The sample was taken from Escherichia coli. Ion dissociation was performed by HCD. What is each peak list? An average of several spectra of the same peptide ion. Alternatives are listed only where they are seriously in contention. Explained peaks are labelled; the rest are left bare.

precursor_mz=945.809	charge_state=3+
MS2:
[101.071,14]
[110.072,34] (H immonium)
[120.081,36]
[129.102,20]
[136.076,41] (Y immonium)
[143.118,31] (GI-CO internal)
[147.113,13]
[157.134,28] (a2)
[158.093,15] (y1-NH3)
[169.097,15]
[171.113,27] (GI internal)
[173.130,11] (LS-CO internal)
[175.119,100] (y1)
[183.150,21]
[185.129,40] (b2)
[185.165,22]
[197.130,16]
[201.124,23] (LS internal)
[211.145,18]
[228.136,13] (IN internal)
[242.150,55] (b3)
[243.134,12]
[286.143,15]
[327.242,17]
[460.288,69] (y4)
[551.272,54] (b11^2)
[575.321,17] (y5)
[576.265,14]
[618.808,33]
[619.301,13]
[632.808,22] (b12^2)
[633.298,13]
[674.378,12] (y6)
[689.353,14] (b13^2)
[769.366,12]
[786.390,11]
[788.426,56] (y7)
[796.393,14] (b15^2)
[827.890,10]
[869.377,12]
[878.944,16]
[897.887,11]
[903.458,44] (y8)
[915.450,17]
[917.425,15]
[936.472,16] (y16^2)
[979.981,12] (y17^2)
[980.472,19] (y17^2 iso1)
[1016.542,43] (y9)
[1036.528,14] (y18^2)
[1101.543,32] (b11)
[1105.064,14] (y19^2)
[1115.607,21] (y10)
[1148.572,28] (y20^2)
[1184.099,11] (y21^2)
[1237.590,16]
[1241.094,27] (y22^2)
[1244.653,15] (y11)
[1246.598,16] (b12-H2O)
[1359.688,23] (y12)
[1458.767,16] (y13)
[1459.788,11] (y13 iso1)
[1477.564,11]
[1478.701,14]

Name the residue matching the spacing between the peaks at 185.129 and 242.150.
The residue mass of glycine (G) is 57.021, which matches the gap of 57.021.

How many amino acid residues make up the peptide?
It has 26 residues.

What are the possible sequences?
LAGINASHLSDYLVDEVLDNVDLATR, carrying a sodium ion in place of a proton (+21.982 Da) at an undetermined site (confidence 0.99)

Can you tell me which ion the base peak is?
That's y1 at m/z 175.119, in other words the last residue (R), charge 1+.